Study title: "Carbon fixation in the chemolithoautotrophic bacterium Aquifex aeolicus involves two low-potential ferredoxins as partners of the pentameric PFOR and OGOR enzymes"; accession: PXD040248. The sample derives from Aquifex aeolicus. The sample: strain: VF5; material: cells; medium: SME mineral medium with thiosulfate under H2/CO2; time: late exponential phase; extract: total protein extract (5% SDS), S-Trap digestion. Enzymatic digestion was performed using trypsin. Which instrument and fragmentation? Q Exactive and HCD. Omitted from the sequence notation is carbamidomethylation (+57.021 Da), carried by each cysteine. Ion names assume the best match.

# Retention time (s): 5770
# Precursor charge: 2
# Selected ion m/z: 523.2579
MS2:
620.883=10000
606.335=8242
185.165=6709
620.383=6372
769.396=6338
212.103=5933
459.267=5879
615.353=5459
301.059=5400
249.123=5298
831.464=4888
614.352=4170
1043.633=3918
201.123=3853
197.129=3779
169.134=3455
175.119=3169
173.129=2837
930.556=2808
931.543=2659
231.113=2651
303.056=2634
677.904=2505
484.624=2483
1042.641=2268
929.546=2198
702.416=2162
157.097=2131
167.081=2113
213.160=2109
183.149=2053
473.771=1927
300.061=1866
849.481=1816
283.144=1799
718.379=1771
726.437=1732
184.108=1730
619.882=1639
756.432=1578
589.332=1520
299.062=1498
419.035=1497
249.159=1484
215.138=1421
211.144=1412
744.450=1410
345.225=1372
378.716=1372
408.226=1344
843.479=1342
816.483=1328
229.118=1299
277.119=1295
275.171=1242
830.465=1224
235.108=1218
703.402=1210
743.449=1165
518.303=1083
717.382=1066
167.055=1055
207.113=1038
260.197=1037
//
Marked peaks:
y1	175.119
y3	345.225
y4	459.267
y5	606.335
y6	769.396
b2	277.119
a2	249.123
First choice: EFYFNAVR [firm, 99%]
Theoretical neutral mass: 1044.5029 Da; Share of listed intensity explained: 18%; Bond coverage: 5 of 7; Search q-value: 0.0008; Specificity: one end was not made by the enzyme; Order not shown by the fragments: E1-F2, A6-V7